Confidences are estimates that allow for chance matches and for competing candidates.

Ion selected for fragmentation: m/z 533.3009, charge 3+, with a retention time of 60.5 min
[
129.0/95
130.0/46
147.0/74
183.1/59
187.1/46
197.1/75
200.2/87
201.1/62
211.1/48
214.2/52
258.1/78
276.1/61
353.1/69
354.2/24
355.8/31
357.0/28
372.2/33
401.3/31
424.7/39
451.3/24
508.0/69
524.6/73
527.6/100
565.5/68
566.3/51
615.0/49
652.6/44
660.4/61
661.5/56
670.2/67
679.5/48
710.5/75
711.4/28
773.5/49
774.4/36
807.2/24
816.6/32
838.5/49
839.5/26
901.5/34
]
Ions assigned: y1 +K (147.0); y2 +E (276.1); y5 +LRD (660.4); y6 +I (773.5); y7 +Q (901.5); y8(2+) +L (508.0); y9(2+) +D (565.5); y10(2+) +V (615.0); y1-H2O (129.0); a2 (214.2); y7(2+) or b4-H2O (451.3); precursor-H2O(3+) (527.6)
Peptide call: QLQVDLQILRDEK
Conf.: very strong, 99%
Mods: none
Elemental formula: C69H120N20O23
Precursor error: -1.7 ppm
Share of listed intensity explained: 35%
Backbone bonds with an ion: 8 of 12
Protein match: Microtubule-actin cross-linking factor 1, isoforms 1/2/3/4 (Macf1, Q9QXZ0)
Location: 486-498
Taxon: Mus musculus
Precursor neutral mass: 1596.881 Da
Order not fixed by the main ion series: Q1-Q3, L9-D11

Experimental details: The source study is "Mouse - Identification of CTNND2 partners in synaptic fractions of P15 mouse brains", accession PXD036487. The sample was prepared from Mus musculus. Peptides were produced with trypsin as the protease. The measurements used Orbitrap Fusion as the mass spectrometer and HCD for fragmentation. Fragment tolerance: 0.5 m/z.